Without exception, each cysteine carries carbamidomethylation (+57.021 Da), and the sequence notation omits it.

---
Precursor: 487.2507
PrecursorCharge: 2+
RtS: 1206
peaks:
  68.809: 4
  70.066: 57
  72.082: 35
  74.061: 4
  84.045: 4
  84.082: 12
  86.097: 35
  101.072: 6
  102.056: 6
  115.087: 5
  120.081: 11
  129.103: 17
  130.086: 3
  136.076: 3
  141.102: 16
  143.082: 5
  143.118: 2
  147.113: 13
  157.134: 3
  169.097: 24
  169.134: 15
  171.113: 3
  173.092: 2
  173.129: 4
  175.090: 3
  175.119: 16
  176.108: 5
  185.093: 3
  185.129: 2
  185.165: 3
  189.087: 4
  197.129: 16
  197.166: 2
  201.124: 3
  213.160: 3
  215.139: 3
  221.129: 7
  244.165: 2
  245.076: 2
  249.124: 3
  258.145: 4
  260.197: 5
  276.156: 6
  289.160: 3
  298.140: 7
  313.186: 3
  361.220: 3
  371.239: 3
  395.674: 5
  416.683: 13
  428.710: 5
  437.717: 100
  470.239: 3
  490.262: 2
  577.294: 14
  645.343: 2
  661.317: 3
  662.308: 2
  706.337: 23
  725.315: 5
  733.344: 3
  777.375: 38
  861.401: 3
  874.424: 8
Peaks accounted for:
* 175.119 = y(1)
* 361.220 = y(3)
* 490.262 = y(4)
* 577.294 = y(5)
* 706.337 = y(6)
* 777.375 = y(7)
* 874.424 = y(8)
* 437.717 = y(8)^2
* 197.129 = b(2)
* 428.710 = y(8)-H2O^2
* 169.134 = a(2)
* 141.102 = int. PA-CO
* 169.097 = int. PA
* 298.140 = int. PAQ[+0.9840]
* 70.066 = imm(P)
* 72.082 = imm(V)
* 84.045 = imm(E-H2O)
* 102.056 = imm(E)
Peptide: VPAQ[+0.9840]SESVR
P(correct): 0.99
Runners-up: nothing close
Mods: deamidation on Q4
Elemental formula: C40H68N12O16
Monoisotopic mass: 972.4876 Da
Error: -0.8 ppm
Explained intensity: 62%
Cleavages seen: 7 of 8
From protein: Vasodilator-stimulated phosphoprotein (VASP, P50552)
Taxon: Homo sapiens
Precursor neutral mass: 972.487 Da
Stretches of unproven order: S7-V8

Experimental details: The biological material was derived from Homo sapiens. Experimental condition: material: erythroid cells differentiated from umbilical cord blood; fraction: SCX fraction 2; method: label-free, Q Exactive. Digest: trypsin. Spectra were acquired by HCD fragmentation.